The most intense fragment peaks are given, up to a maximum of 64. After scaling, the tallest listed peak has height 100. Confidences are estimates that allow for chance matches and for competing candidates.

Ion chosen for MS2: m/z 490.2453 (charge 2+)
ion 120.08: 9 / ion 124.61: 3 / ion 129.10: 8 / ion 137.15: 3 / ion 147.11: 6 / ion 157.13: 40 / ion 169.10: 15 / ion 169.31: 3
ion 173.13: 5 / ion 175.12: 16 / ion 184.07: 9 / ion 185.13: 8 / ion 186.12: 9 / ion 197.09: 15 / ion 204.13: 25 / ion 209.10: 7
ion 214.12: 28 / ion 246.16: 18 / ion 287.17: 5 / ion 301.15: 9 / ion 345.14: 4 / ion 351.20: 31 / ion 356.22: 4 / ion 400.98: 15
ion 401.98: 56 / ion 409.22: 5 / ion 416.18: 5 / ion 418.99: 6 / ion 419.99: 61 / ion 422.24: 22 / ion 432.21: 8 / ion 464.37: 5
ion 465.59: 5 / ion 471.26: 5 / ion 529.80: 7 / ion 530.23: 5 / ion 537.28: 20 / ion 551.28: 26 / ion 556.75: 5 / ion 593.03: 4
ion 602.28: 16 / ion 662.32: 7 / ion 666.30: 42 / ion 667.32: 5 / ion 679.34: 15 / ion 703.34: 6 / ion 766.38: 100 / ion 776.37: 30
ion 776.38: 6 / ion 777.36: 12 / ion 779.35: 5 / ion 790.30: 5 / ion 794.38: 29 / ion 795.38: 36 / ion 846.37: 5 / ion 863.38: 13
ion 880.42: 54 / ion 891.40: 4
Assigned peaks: y1 = 147.11, y2 = 204.13, y3 = 351.20, y4 = 422.24, y5 = 551.28, y6 = 679.34, y7 = 766.38, y8 = 880.42, b2 = 214.12, b3 = 301.15, y1-H2O = 129.10, y6-NH3 = 662.32, y8-NH3 = 863.38, b2-NH3 = 197.09, a2 = 186.12, SQE internal = 345.14, SQEA internal = 416.18, imm. F = 120.08
Top hit: VNSQEAFGK
Posterior probability: 0.99
Matched intensity: 41% | Cleavages seen: 8 of 8 | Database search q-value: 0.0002

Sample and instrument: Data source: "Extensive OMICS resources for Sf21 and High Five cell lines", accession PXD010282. The study covers Spodoptera frugiperda and Trichoplusia ni. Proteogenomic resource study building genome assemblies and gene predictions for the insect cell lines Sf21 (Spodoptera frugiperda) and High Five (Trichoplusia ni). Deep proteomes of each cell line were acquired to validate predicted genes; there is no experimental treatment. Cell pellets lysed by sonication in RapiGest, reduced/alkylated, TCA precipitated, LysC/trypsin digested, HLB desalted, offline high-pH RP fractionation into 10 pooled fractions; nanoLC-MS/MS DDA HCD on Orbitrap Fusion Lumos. The sample: strain: High Five; material: cells; extract: tryptic peptides, high pH reversed-phase prefractionated; method: MaxQuant Andromeda peak list, HCD FTMS. Digested with trypsin. Charge deconvolution was applied to those fragments whose charge was readable.